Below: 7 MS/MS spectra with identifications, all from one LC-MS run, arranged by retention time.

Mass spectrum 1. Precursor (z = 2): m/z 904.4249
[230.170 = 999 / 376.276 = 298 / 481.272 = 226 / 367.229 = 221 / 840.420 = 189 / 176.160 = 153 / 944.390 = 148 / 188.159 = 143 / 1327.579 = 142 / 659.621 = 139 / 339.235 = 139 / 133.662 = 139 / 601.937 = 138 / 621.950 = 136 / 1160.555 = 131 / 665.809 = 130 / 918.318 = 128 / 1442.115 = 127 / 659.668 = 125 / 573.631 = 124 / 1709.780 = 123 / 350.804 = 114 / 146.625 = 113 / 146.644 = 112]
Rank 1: (+229.16)-HNMC(+57.02)GDTEEEK(+229.16) - probable
Formula: C67[13C]8H120N18[15N]2O27S2 | Monoisotopic mass: 1806.8282 Da | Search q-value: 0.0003 | Source protein: Glutathione S-transferase Mu 5 (Gstm5, P48774) | Species: Mus musculus | Measured neutral mass: 1806.835 Da
Fragment ions: 230.170 whole tag, 339.235 a(1), 367.229 b(1), 376.276 y(1), 481.272 b(2), 944.390 b(6), 1327.579 y(9)

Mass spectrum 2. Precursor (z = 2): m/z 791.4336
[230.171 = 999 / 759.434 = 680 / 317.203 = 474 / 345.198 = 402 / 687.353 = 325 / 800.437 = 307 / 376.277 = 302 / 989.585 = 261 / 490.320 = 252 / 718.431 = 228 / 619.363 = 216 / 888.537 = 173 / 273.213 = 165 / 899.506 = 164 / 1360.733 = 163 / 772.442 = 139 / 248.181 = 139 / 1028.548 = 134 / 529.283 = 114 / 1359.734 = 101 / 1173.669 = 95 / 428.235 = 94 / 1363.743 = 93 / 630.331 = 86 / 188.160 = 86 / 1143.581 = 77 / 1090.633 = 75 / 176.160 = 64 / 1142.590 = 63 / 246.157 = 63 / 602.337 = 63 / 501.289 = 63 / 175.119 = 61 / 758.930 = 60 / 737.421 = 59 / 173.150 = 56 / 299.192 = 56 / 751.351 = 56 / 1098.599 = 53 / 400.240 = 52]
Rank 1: (+229.16)-DM(+15.99)TTGIVENK(+229.16) - confident
Formula: C61[13C]8H118N14[15N]2O23S | Monoisotopic mass: 1580.8486 Da | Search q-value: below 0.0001 | Source protein: Guanine nucleotide-binding protein G(z) subunit alpha (Gnaz, O70443) | Species: Mus musculus | Measured neutral mass: 1580.853 Da
Fragment ions: 230.171 whole tag, 317.203 a(1), 345.198 b(1), 376.277 y(1), 428.235 b(2)-CH4SO, 490.320 y(2), 529.283 b(3)-CH4SO, 602.337 y(3)-NH3, 619.363 y(3), 630.331 b(4)-CH4SO, 687.353 b(5)-CH4SO, 718.431 y(4), 751.351 b(5), 759.434 precursor-CH4SO^2, 800.437 b(6)-CH4SO, 888.537 y(6), 899.506 b(7)-CH4SO, 989.585 y(7), 1028.548 b(8)-CH4SO, 1090.633 y(8), 1142.590 b(9)-CH4SO, 1173.669 y(9)-CH4SO

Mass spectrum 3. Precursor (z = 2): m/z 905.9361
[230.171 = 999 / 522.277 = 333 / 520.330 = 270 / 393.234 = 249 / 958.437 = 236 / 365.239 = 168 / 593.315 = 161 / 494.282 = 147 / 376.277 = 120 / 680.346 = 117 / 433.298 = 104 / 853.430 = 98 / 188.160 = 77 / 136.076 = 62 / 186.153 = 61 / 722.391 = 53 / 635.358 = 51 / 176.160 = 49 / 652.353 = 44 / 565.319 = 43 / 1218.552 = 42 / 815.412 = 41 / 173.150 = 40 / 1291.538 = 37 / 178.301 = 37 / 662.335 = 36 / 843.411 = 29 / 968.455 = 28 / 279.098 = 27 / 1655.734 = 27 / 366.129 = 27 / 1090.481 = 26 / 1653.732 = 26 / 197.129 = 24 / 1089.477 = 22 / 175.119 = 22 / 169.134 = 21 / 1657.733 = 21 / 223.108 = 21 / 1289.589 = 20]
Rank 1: (+229.16)-YEASYDMSDSGK(+229.16) - confident
Formula: C72[13C]8H121N15[15N]2O28S | Monoisotopic mass: 1809.8497 Da | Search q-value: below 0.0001 | Source protein: ATP-dependent 6-phosphofructokinase, platelet type (Pfkp, Q9WUA3) | Species: Mus musculus | Measured neutral mass: 1809.858 Da
Fragment ions: 136.076 Imm-Y, 230.171 whole tag, 279.098 int(YD), 365.239 a(1), 366.129 int(SYD), 376.277 y(1), 393.234 b(1), 433.298 y(2), 494.282 a(2), 520.330 y(3), 522.277 b(2), 565.319 a(3), 593.315 b(3), 635.358 y(4), 652.353 a(4), 662.335 b(4)-H2O, 680.346 b(4), 722.391 y(5), 815.412 a(5), 843.411 b(5), 853.430 y(6), 958.437 b(6), 968.455 y(7), 1089.477 b(7), 1090.481 b(7) M+1, 1218.552 y(9), 1289.589 y(10), 1291.538 b(9)

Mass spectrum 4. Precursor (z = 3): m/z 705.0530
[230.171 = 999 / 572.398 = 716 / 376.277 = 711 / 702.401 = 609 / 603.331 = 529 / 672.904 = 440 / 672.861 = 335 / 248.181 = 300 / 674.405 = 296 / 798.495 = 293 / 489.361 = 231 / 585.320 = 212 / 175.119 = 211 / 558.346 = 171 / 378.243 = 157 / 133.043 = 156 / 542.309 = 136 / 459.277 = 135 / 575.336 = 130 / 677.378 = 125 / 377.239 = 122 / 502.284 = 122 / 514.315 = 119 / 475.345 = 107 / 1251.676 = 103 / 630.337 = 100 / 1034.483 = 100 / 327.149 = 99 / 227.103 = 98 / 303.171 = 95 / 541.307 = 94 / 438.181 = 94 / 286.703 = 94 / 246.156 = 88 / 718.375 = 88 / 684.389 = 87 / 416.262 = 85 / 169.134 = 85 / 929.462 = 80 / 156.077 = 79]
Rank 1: (+229.16)-GQSTVPPC(+57.02)TASPEPVK(+229.16) - probable
Formula: C86[13C]8H155N21[15N]2O29S | Monoisotopic mass: 2112.1291 Da | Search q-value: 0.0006 | Source protein: Microtubule-associated protein 4 (Map4, P27546) | Species: Mus musculus | Measured neutral mass: 2112.137 Da
Fragment ions: 133.043 Imm-C(cam), 230.171 whole tag, 286.703 y(3)^2, 376.277 y(1), 475.345 y(2), 502.284 b(3), 572.398 y(3), 575.336 a(4), 585.320 b(4)-H2O, 603.331 b(4), 674.405 a(5), 684.389 b(5)-H2O, 702.401 b(5), 798.495 y(5)

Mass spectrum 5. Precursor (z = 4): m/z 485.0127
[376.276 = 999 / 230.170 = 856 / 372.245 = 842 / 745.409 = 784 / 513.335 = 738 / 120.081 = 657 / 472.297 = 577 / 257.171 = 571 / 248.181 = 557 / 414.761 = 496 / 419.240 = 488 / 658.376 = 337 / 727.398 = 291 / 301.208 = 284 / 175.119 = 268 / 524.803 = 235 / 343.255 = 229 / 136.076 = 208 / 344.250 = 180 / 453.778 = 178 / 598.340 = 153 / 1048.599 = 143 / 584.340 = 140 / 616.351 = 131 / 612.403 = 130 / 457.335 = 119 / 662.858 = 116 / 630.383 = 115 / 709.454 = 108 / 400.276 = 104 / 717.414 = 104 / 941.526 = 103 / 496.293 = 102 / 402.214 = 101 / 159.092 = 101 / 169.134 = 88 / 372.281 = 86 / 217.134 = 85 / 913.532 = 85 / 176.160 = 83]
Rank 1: (+229.16)-RILTDYGFEGHPFR - confident
Formula: C87[13C]4H134N23[15N]O23 | Monoisotopic mass: 1936.0158 Da | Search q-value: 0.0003 | Source protein: NADH dehydrogenase [ubiquinone] iron-sulfur protein 3, mitochondrial (Ndufs3, Q9DCT2) | Species: Mus musculus | Measured neutral mass: 1936.022 Da
Fragment ions: 120.081 Imm-F, 136.076 Imm-Y, 175.119 y(1), 230.170 whole tag, 402.214 y(3)-NH3, 414.761 b(5)^2, 419.240 y(3), 496.293 b(6)^2, 524.803 b(7)^2, 598.340 b(8)^2, 662.858 b(9)^2, 1048.599 b(7)
Likely interfering peptide: (+229.16)-LEWSPVHK(+229.16), charge 3, m/z 485.29; its peaks: 376.276 y(1), 472.297 b(2), 513.335 y(2), 612.403 y(3), 658.376 b(3), 709.454 y(4), 745.409 b(4), 941.526 b(6)

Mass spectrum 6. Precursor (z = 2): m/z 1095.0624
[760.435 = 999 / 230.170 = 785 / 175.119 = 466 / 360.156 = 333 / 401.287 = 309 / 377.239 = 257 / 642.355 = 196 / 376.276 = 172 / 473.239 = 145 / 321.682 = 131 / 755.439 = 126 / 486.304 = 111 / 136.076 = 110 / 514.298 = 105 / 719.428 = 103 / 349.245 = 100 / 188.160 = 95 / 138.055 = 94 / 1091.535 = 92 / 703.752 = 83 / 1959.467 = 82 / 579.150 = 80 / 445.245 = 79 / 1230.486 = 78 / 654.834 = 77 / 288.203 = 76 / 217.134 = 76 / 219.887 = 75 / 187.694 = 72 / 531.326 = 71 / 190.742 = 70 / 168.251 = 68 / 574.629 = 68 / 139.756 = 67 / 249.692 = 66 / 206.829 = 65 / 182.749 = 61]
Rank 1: (+229.16)-FHQLLDDESDPFDILR - confident
Formula: C96[13C]4H150N23[15N]O31 | Monoisotopic mass: 2188.1003 Da | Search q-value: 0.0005 | Source protein: Intracellular hyaluronan-binding protein 4 (Habp4, Q9JKS5) | Species: Mus musculus | Measured neutral mass: 2188.110 Da
Fragment ions: 175.119 y(1), 230.170 whole tag, 288.203 y(2), 349.245 a(1), 360.156 int(DPF), 377.239 b(1), 401.287 y(3), 473.239 y(8)-NH3^2, 486.304 a(2), 514.298 b(2), 642.355 b(3), 755.439 b(4), 760.435 y(6), 1091.535 y(9)

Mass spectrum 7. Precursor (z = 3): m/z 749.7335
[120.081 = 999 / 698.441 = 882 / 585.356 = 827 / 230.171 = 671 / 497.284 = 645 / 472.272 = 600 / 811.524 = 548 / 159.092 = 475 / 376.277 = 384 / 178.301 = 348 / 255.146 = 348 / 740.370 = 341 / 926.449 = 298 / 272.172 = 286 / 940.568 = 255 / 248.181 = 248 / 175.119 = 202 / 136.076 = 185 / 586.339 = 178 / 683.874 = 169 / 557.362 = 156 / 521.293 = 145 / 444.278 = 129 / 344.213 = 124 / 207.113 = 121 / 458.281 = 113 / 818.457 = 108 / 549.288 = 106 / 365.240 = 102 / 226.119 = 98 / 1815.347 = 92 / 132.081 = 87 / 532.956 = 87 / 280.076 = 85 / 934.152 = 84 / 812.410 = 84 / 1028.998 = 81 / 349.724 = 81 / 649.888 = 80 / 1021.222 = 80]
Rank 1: (+229.16)-NQLLLEFSFWNEPQPR - confident
Formula: C102[13C]4H156N25[15N]O28 | Monoisotopic mass: 2246.1687 Da | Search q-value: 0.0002 | Source protein: Protein NipSnap homolog 1 (Nipsnap1, O55125) | Species: Mus musculus | Measured neutral mass: 2246.179 Da
Fragment ions: 120.081 Imm-F, 159.092 Imm-W, 175.119 y(1), 226.119 int(PQ), 230.171 whole tag, 255.146 y(2)-NH3, 272.172 y(2), 344.213 b(1), 444.278 a(2), 472.272 b(2), 497.284 y(4), 557.362 a(3), 585.356 b(3), 698.441 b(4), 740.370 y(6), 811.524 b(5), 926.449 y(7), 940.568 b(6)

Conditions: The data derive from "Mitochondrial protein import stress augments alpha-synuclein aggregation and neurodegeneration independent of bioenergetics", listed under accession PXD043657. Taxon: Mus musculus. Experimental condition: material: spinal cord, Triton X-100 insoluble fraction; extract: 0.5% Triton X-100 insoluble fraction. Proteolysis: trypsin. Acquired on Orbitrap Fusion Lumos.